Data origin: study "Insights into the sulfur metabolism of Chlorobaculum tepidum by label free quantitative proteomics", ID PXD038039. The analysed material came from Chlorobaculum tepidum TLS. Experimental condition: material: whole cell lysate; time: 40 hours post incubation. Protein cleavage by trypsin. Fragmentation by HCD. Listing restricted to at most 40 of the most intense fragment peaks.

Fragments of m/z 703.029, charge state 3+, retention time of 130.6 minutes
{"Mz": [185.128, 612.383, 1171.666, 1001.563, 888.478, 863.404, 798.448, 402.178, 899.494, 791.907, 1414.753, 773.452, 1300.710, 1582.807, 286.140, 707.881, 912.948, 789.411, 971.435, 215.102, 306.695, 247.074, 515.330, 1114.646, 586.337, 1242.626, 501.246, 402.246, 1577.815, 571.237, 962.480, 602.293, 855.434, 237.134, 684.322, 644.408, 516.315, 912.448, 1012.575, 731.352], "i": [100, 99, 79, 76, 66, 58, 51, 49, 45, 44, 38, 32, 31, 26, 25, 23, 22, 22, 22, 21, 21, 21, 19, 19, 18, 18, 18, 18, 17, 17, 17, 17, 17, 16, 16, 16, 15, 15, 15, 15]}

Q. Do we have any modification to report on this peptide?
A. No, nothing to report.

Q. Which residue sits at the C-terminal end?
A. It is arginine (R).

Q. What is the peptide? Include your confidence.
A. IAVDMYNEGLIDEKEVLR, very strong

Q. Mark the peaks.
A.
185.128 b2
215.102 int(VD)
247.074 int(DM)
286.140 int(AVD)
516.315 y4
586.337 y10++
644.408 y5
707.881 y12++
773.452 y6
789.411 y13++
888.478 y7
912.448 y15++
912.948 y15++ 13C
1001.563 y8
1114.646 y9
1171.666 y10
1300.710 y11
1414.753 y12
1577.815 y13
Probably co-isolated: TYHVTFNPPAVPDKDDLTGEPLVQR, 4+, precursor 703.11. Ions: b3 402.178, y3 402.246, b4 501.246, y4 515.330, b5 602.293, y5 612.383, y7 798.448, b7 863.404, y8 899.494, y9 1012.575, y11 1242.626, y14 1582.807